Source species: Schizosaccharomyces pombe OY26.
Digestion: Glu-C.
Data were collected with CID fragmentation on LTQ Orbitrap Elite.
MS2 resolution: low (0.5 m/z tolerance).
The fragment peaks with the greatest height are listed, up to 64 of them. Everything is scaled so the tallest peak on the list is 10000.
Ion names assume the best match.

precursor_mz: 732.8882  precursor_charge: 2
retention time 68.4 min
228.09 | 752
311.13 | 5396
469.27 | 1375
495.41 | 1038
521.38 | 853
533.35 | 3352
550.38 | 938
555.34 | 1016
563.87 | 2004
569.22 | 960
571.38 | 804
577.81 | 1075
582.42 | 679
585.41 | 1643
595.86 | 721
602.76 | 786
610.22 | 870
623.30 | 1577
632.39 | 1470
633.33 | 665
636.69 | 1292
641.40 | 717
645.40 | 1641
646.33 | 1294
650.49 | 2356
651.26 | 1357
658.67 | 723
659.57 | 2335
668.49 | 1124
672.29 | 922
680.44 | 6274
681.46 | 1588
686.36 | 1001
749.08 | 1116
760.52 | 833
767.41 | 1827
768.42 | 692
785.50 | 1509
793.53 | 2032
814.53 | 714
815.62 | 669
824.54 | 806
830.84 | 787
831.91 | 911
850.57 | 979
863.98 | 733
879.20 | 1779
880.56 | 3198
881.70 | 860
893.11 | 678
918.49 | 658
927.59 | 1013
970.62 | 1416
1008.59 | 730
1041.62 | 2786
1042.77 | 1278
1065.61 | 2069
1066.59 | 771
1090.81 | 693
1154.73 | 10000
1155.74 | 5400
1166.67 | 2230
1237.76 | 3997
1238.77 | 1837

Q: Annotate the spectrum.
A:
m/z 311.13: y2 +YE
m/z 495.41: y4 +AL
m/z 623.30: y5 +K
m/z 680.44: y6 +G
m/z 793.53: y7 +I
m/z 880.56: y8 +S
m/z 1008.59: y9 +Q
m/z 1065.61: y10 +G
m/z 533.35: y10²⁺
m/z 1166.67: y11 +T
m/z 1237.76: y12 +A
m/z 228.09: b2 +VQ
m/z 585.41: b6
m/z 672.29: b7 +S
m/z 785.50: b8 +I
m/z 970.62: b10 +GK
m/z 1041.62: b11 +A
m/z 521.38: b11²⁺
m/z 1154.73: b12 +L
m/z 659.57: b13²⁺ +Y
m/z 767.41: b8-H2O
m/z 824.54: b9-H2O
m/z 814.53: a9
m/z 681.46: y6+i
m/z 881.70: y8+i
m/z 1042.77: b11+i
m/z 1066.59: y10+i
m/z 1155.74: b12+i
m/z 1238.77: y12+i

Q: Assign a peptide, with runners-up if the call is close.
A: VQATGQSIGKALYE, 99%

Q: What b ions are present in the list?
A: b2, b6, b7, b8, b10, b11, b12 and b13.

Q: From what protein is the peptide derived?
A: Poly(A)+ RNA export protein (rae1, P41838), residues 59 to 72.

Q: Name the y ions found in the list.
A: y2, y4, y5, y6, y7, y8, y9, y10, y11 and y12.

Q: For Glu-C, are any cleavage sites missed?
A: None present.